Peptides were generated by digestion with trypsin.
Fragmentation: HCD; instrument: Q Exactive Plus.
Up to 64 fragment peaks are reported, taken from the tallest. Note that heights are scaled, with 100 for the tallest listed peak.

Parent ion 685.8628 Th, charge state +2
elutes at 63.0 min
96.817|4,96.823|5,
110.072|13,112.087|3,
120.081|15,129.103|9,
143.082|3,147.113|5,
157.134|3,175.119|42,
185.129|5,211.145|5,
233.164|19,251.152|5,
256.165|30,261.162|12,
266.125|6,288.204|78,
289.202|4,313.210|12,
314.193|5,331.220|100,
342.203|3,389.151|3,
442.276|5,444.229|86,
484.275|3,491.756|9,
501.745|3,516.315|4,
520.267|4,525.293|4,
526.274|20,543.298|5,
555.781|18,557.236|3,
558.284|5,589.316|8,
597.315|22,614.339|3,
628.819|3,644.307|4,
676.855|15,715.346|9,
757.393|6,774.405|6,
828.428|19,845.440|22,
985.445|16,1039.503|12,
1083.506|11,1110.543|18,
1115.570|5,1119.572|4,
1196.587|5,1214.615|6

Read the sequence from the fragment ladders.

The precursor ion at m/z 685.8628 carries charge 2+, so its neutral mass is 1369.711 Da.

The y-ion series, read from the C-terminus, with a start of 19.018 (water plus a proton):
y1 175.119: +156.101 = R
y2 331.220: +156.101 = R
y4 543.298: +212.078 = a gap, perhaps D + P
y5 614.339: +71.041 = A
y? 1115.570: +501.231 = a gap of unknown composition
Subtract the last y ion from the whole peptide (MH+): 255.15 = a gap of unknown composition

b ladder (N-terminus first), start = proton (1.007):
b2 143.082: +142.075 = perhaps A + A
b3 256.165: +113.083 = L/I
b5 484.275: +228.110 = a gap, perhaps D + L/I, or E + V, or M + P
b6 644.307: +160.032 = C(+57.02)
b7 757.393: +113.086 = L/I
b8 828.428: +71.035 = A

From these steps alone: [142.075 Da]L[228.110 Da]C[+57.0215]LA[212.078 Da]RR. L = Leu or Ile.

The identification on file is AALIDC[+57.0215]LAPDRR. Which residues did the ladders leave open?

142.075: AA, 142.074 by calculation
228.110: ID, 228.111 by calculation
212.078: PD, 212.080 by calculation
Total: 1369.714 Da calculated, 1369.711 Da from the precursor.

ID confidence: 99%
Peak assignments:
mz,ion
331.220,y2
444.229,y7++
175.119,y1
256.165,b3
597.315,y5-NH3
526.274,y4-NH3
828.428,b8
985.445,y8-NH3
676.855,precursor-H2O++
313.210,y2-H2O
757.393,b7
185.129,AL internal
1115.570,y9
543.298,y4
314.193,y2-NH3
558.284,y9++
644.307,b6
525.293,y4-H2O
143.082,b2
614.339,y5
112.087,imm R-NH3
484.275,b5
389.151,IDC[+57.0215] internal
342.203,LID internal
501.745,y8++
157.134,AL-CO internal